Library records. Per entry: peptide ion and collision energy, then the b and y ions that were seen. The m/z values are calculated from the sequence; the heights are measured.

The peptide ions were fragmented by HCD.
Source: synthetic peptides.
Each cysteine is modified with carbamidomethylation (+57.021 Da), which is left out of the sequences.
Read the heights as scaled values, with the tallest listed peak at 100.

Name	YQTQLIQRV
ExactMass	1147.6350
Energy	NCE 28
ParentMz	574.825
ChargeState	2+
* [274.187,7] [y2+]
* [292.129,38] [b2+]
* [378.740,1] [y6++]
* [393.177,5] [b3+]
* [402.246,15] [y3+]
* [429.264,2] [y7++]
* [493.293,2] [y8++]
* [515.330,22] [y4+]
* [521.235,2] [b4+]
* [628.414,22] [y5+]
* [634.320,3] [b5+]
* [747.404,1] [b6+]
* [756.473,23] [y6+]
* [857.520,100] [y7+]
* [985.579,4] [y8+]

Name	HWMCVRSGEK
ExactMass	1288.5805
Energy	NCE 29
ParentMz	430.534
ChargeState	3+
* [147.113,78] [y1+]
* [276.155,5] [y2+]
* [308.112,5] [b4++]
* [324.146,81] [b2+]
* [418.208,16] [y7++]
* [420.209,16] [y4+]
* [455.186,8] [b3+]
* [483.728,88] [y8++]
* [507.723,37] [b8++]
* [572.245,100] [b9++]
* [576.768,91] [y9++]
* [675.378,33] [y6+]
* [835.409,76] [y7+]
* [966.450,45] [y8+]

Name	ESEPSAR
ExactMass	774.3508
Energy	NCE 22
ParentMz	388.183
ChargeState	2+
* [175.119,7] [y1+]
* [215.624,75] [y4++]
* [217.082,4] [b2+]
* [246.156,7] [y2+]
* [280.145,1] [y5++]
* [333.188,19] [y3+]
* [430.241,100] [y4+]
* [559.283,9] [y5+]
* [646.315,3] [y6+]

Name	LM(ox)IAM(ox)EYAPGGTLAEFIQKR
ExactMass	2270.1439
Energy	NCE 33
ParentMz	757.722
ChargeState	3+
* [175.119,28] [y1+]
* [261.127,91] [b2+]
* [303.214,7] [y2+]
* [346.216,6] [y5++]
* [374.211,25] [b3+]
* [410.737,3] [y6++]
* [431.272,17] [y3+]
* [445.248,9] [b4+]
* [446.256,8] [y7++]
* [502.798,7] [y8++]
* [544.357,14] [y4+]
* [553.322,3] [y9++]
* [581.833,4] [y10++]
* [592.283,5] [b5+]
* [610.343,5] [y11++]
* [658.870,100] [y12++]
* [691.425,27] [y5+]
* [694.388,30] [y13++]
* [721.326,13] [b6+]
* [775.920,10] [y14++]
* [820.468,30] [y6+]
* [884.389,4] [b7+]
* [891.505,48] [y7+]
* [913.959,9] [y16++]
* [949.477,10] [y17++]
* [955.426,11] [b8+]
* [1004.589,17] [y8+]
* [1006.019,5] [y18++]
* [1105.636,6] [y9+]
* [1162.658,6] [y10+]
* [1219.679,13] [y11+]
* [1316.732,80] [y12+]
* [1387.769,14] [y13+]
* [1550.833,4] [y14+]

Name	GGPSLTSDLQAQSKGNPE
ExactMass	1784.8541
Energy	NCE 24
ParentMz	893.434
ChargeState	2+
* [148.060,1] [y1+]
* [212.103,1] [b3+]
* [245.113,100] [y2+]
* [299.135,4] [b4+]
* [359.156,4] [y3+]
* [412.219,12] [b5+]
* [416.178,2] [y4+]
* [513.267,7] [b6+]
* [544.273,6] [y5+]
* [600.299,2] [b7+]
* [631.305,14] [y6+]
* [687.828,1] [y13++]
* [714.360,4] [b15++]
* [715.326,5] [b8+]
* [744.370,2] [y14++]
* [759.363,8] [y7+]
* [771.381,24] [b16++]
* [819.908,5] [b17++]
* [828.410,6] [b9+]
* [830.400,18] [y8+]
* [836.413,15] [y16++]
* [864.924,1] [y17++]
* [956.468,7] [b10+]
* [958.459,9] [y9+]
* [1027.505,5] [b11+]
* [1071.543,6] [y10+]
* [1155.564,5] [b12+]
* [1186.570,6] [y11+]
* [1242.596,2] [b13+]
* [1273.602,12] [y12+]
* [1370.691,3] [b14+]
* [1374.650,17] [y13+]
* [1427.713,3] [b15+]
* [1487.734,2] [y14+]
* [1541.755,29] [b16+]
* [1574.766,1] [y15+]

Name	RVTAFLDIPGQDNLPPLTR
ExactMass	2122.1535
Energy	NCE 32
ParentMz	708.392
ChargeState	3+
* [175.119,10] [y1+]
* [276.167,3] [y2+]
* [292.182,10] [y5++]
* [389.251,3] [y3+]
* [428.262,3] [b4+]
* [486.303,12] [y4+]
* [527.288,2] [y9++]
* [575.330,7] [b5+]
* [583.356,69] [y5+]
* [604.325,17] [y11++]
* [688.414,4] [b6+]
* [696.440,6] [y6+]
* [803.441,100] [b7+]
* [810.483,12] [y7+]
* [916.525,35] [b8+]
* [925.510,13] [y8+]
* [1053.569,2] [y9+]
* [1070.599,2] [b10+]
* [1110.590,9] [y10+]
* [1207.643,15] [y11+]
* [1427.728,2] [b13+]

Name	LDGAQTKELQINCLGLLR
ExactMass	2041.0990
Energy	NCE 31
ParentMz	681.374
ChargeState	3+
* [175.119,43] [y1+]
* [229.118,53] [b2+]
* [286.140,43] [b3+]
* [288.203,14] [y2+]
* [357.177,11] [b4+]
* [366.215,5] [y6++]
* [401.287,7] [y3+]
* [423.237,11] [y7++]
* [458.309,90] [y4+]
* [479.779,4] [y8++]
* [485.235,6] [b5+]
* [542.785,14] [b10++]
* [571.393,45] [y5+]
* [586.283,8] [b6+]
* [599.327,5] [b11++]
* [656.349,8] [b12++]
* [714.378,8] [b7+]
* [728.919,11] [y12++]
* [731.423,59] [y6+]
* [736.364,8] [b13++]
* [779.443,13] [y13++]
* [821.417,7] [b15++]
* [843.421,32] [b8+]
* [845.466,100] [y7+]
* [907.501,36] [y16++]
* [956.505,31] [b9+]
* [958.550,39] [y8+]
* [965.015,39] [y17++]
* [1084.563,22] [b10+]
* [1086.609,17] [y9+]
* [1328.735,13] [y11+]

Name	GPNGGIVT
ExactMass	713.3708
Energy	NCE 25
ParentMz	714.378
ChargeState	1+
* [120.066,3] [y1+]
* [219.134,5] [y2+]
* [269.124,11] [b3+]
* [326.146,13] [b4+]
* [383.167,16] [b5+]
* [496.251,100] [b6+]
* [595.320,96] [b7+]

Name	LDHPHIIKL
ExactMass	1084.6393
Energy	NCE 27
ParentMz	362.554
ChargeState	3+
* [132.102,50] [y1+]
* [229.118,21] [b2+]
* [243.686,5] [y4++]
* [260.197,100] [y2+]
* [300.648,13] [b5++]
* [312.216,17] [y5++]
* [357.190,7] [b6++]
* [360.742,37] [y6++]
* [366.177,32] [b3+]
* [373.281,33] [y3+]
* [429.271,31] [y7++]
* [477.780,28] [b8++]
* [486.365,24] [y4+]
* [486.785,86] [y8++]
* [600.289,90] [b5+]
* [623.424,19] [y5+]
* [713.373,73] [b6+]
* [720.477,98] [y6+]
* [826.457,7] [b7+]